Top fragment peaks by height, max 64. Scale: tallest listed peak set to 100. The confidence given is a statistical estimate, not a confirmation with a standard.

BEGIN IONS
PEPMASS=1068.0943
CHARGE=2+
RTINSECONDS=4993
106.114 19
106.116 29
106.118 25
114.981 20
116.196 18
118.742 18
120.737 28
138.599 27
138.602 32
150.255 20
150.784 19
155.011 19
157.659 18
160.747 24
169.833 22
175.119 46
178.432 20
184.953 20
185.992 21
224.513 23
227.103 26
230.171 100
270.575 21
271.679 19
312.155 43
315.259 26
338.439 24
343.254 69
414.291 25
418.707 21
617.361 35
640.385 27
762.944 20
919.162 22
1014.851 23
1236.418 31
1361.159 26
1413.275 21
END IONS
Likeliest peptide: [TMT6plex]-LAPEVLEPEPVDIDTIR
Conf.: fairly confident
Calculated mass: 2134.1724 Da
Error: +0.8 ppm
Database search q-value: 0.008
Protein match: General transcription factor IIE subunit 1 (TfIIEalpha, O96880)
Organism: Drosophila melanogaster
Precursor neutral mass: 2134.174 Da
Order not fixed by the main ion series: P3-E4, V5-D12, I13-I16
Labelled peaks:
- y1, 175.119
- intact tag, 230.171
- int(PVD), 312.155
- a1, 315.259
- b1, 343.254
- b2, 414.291
- y5, 617.361
- b4, 640.385

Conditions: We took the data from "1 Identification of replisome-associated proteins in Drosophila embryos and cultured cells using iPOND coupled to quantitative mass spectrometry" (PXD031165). In terms of species, the sample is from Drosophila melanogaster. Sample conditions: material: whole embryos; time: 3-5 h after egg laying (post-MZT); extract: iPOND streptavidin pull-down of EdU-labelled nascent chromatin; multiplexed conditions: EdU pulse and thymidine chase replicates. The protein sample was treated with trypsin for digestion. Frag. method: HCD.